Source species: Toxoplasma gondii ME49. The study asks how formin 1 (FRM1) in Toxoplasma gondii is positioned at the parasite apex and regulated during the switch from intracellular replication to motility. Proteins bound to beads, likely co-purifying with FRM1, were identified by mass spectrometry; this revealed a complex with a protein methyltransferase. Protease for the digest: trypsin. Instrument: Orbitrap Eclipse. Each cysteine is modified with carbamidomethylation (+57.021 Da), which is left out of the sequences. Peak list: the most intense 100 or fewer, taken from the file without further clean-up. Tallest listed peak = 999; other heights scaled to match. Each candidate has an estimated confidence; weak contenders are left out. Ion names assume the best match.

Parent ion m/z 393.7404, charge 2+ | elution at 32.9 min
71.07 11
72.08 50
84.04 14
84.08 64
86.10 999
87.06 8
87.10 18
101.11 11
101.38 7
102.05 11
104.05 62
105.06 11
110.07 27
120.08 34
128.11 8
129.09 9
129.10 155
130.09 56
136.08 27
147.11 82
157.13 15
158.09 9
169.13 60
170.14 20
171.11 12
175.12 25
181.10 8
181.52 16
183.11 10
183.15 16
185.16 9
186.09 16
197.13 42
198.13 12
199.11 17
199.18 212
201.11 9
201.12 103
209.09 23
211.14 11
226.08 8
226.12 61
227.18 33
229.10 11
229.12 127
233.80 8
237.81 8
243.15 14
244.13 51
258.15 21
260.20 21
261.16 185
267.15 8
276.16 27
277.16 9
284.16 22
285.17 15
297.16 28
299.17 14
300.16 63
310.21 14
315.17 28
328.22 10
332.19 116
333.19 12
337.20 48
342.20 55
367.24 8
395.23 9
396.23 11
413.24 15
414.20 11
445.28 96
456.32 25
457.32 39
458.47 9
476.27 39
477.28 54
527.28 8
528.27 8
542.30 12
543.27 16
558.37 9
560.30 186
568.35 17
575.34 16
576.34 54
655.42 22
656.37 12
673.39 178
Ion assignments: 147.11 y1, 261.16 y2, 332.19 y3, 445.28 y4, 560.30 y5, 673.39 y6, 337.20 y6^2, 227.18 b2, 342.20 b3, 129.10 y1-H2O, 130.09 y1-NH3, 243.15 y2-H2O, 244.13 y2-NH3, 315.17 y3-NH3, 542.30 y5-H2O, 543.27 y5-NH3, 656.37 y6-NH3, 199.18 a2, 158.09 internal-AN-CO, 186.09 internal-AN, 201.12 internal-LD-CO, 229.12 internal-LD, 299.17 internal-LAN, 300.16 internal-DLA, 413.24 internal-LDLA, 414.20 internal-DLAN, 84.08 imm(K-NH3), 86.10 imm(L/I), 87.06 imm(N), 101.11 imm(K), 87.10 imm(L/I) isotope, 333.19 y3 isotope
Sequence: ILDLANK, confident, 99%
PTMs: none
Molecular formula: C35H63N9O11
Mass error: +2.0 ppm
Explained intensity: 72%
Protein: RNA helicase (DDX6, A0A125YUU4)
Taxon: Toxoplasma gondii
Neutral mass: 785.466 Da
Residues whose order the peaks leave open: none